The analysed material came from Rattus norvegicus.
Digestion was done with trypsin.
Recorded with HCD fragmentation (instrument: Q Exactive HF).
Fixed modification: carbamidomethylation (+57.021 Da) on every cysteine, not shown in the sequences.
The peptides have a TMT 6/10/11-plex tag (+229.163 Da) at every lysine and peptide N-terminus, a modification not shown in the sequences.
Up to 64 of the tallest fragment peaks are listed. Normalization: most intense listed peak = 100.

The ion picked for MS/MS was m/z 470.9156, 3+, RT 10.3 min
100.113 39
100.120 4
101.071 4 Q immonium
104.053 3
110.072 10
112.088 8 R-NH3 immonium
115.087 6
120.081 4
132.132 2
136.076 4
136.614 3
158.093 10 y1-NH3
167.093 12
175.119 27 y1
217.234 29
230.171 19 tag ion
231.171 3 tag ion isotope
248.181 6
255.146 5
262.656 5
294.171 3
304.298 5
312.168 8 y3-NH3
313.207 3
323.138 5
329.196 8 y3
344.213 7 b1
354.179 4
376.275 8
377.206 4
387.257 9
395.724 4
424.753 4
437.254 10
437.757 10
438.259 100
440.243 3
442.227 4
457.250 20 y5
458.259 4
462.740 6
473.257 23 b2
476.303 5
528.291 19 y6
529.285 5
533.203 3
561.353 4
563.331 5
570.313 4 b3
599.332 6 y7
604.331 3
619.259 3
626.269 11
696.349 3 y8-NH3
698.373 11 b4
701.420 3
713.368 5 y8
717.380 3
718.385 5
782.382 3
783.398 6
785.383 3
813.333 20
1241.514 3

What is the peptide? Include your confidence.
NEPQNAAGAPGR
Conf.: 99%

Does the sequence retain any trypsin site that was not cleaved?
No.

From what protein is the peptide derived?
small monomeric GTPase (Rab5c, F7ERX6), residues 185 to 196 (not unique: other genes encoding it, 1).